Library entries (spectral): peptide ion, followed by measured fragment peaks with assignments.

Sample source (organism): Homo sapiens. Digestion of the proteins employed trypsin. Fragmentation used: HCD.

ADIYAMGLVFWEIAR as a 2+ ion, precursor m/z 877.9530
120.081=24 <immonium F>
129.102=4
136.076=30 <immonium Y>
159.091=5 <immonium W>
169.097=5
175.119=27 <y1>
183.149=4
199.181=10
201.124=4
203.084=5 <internal AM>
207.112=10 <internal YA-CO>
227.175=5
230.077=5
235.107=14 <internal YA>
246.156=10 <y2>
249.160=12 <internal IY-CO>
254.149=4
258.108=5
272.161=6 <a3>
277.155=10 <internal IY>
288.202=28
299.099=5
300.157=36 <b3>
303.171=5
316.132=5 <internal WE>
348.192=5 <internal IYA>
359.239=13 <y3>
371.193=5
389.152=4
393.145=14
398.166=5
421.172=22
435.222=5 <a4>
463.218=14 <b4>
488.281=17 <y4>
489.234=5
506.260=10 <a5>
508.173=27
534.256=13 <b5>
579.208=17
637.322=5
651.279=4
674.361=26 <y5>
708.362=19
722.323=4 <b7>
768.433=6
821.432=73 <y6>
827.434=4
881.517=6
908.488=5
920.497=62 <y7>
952.556=16
968.514=4
969.500=4
1033.581=20 <y8>
1080.617=29
1090.603=100 <y9>
1115.589=37
1179.689=6
1214.655=10
1221.643=63 <y10>
1292.681=53 <y11>
1301.690=4
1455.749=15 <y12>
Estimated confidence: 99%

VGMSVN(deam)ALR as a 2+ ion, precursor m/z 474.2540
110.072=1
113.071=2
120.081=3
120.205=1
125.385=1
129.103=14 <a2>
129.110=1
136.075=2
141.065=1
146.064=2
147.113=2
149.024=2
157.098=26 <b2>
159.113=2 <internal SV-CO>
161.074=1
171.772=1
175.119=14 <y1>
180.630=1
183.113=2
187.108=2 <internal SV>
191.085=4 <internal MS-CO>
199.181=3
201.070=2 <internal MS-H2O>
211.145=3
219.080=12 <internal MS>
221.543=1
225.125=2
227.175=2
243.117=15
244.130=2
258.090=4
281.164=2
288.137=3 <b3>
288.205=8 <y2>
300.138=2
325.188=20
329.166=3
347.176=3 <a4>
354.185=2
357.160=14 <b4-H2O>
359.241=53 <y3>
375.170=9 <b4>
393.932=4
398.240=2
411.206=2
429.233=2
446.245=3
455.269=3
456.226=3 <b5-H2O>
457.239=7 <y4-NH3>
573.336=56 <y5>
605.217=3
613.041=2
642.359=3 <y6-H2O>
660.370=100 <y6>
720.334=3
721.310=2
791.412=26 <y7>
830.418=4 <y8-H2O>
848.432=66 <y8>
Estimated confidence: 99%

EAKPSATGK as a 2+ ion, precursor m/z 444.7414
101.071=2
101.107=2 <immonium K>
102.055=5 <a1>
110.071=13
112.087=4
115.087=3
116.070=2
129.102=100 <y1-H2O>
130.050=4
130.086=8 <y1-NH3>
147.076=3
147.113=12 <y1>
155.081=3
158.092=2
173.092=5 <a2>
175.119=16
181.097=2
185.091=3
186.123=4 <y2-H2O>
200.139=5
204.134=10 <y2>
213.086=2
214.130=2
216.135=2
253.165=3
256.129=2 <internal PSA>
261.156=2
270.193=2
272.169=2
280.655=3 <y6^2+>
288.203=5
305.182=7 <y3>
311.172=2 <b3-H2O>
328.161=7
336.189=3 <y7-NH3^2+>
337.157=5
339.165=2
344.703=5 <y7^2+>
357.175=4 <internal PSAT>
359.028=7
376.220=3 <y4>
384.272=2
385.218=2
386.213=2
396.186=2
403.206=3
409.685=6
416.254=12
423.682=4
426.211=2
426.292=2
426.735=3
427.233=4
428.213=2
432.209=2
435.206=2
435.737=32 <p-H2O^2+>
463.251=6 <y5>
542.290=5 <y6-H2O>
560.303=48 <y6>
673.307=8
688.405=3 <y7>
699.392=3
742.369=2 <b8>
Estimated confidence: 99%

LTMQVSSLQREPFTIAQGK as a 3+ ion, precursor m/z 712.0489
101.071=17 <immonium Q>
104.053=49 <immonium M>
110.071=8
120.081=9 <immonium F>
129.102=35 <y1-H2O>
130.086=7 <y1-NH3>
134.993=11
136.076=15
141.102=9
142.123=18
147.113=14 <y1>
149.074=14
152.107=7
157.097=8
169.097=11
175.119=9
187.144=48 <a2>
197.128=18 <b2-H2O>
200.139=8 <internal QV-CO>
204.134=29 <y2>
205.101=11 <internal TM-CO>
215.139=43 <b2>
228.134=8 <internal QV>
233.095=11 <internal TM>
260.106=42 <internal MQ>
314.180=7 <y3-H2O>
315.166=13 <y3-NH3>
328.168=21 <b3-H2O>
332.193=16 <y3>
361.153=12 <internal TMQ>
363.207=9
403.230=30 <y4>
430.192=10
474.237=13 <b4>
516.314=9 <y5>
573.306=7 <b5>
590.990=8
617.363=11 <y6>
629.325=7
637.842=9 <y11^2+>
676.830=12
686.396=12
694.388=7 <y12^2+>
737.904=20 <y13^2+>
768.429=9
781.420=100 <y14^2+>
822.446=7 <y15-NH3^2+>
830.955=91 <y15^2+>
861.485=18 <y8>
881.512=18
886.474=26 <y16-NH3^2+>
894.984=61 <y16^2+>
928.479=7
929.479=16
943.491=8
960.505=67 <y17^2+>
968.485=9
994.602=10
1002.518=7 <y18-NH3^2+>
1011.032=25 <y18^2+>
1011.530=36 <y18^2+ isotope>
1184.557=14
1230.651=9
1255.599=12
Estimated confidence: 99%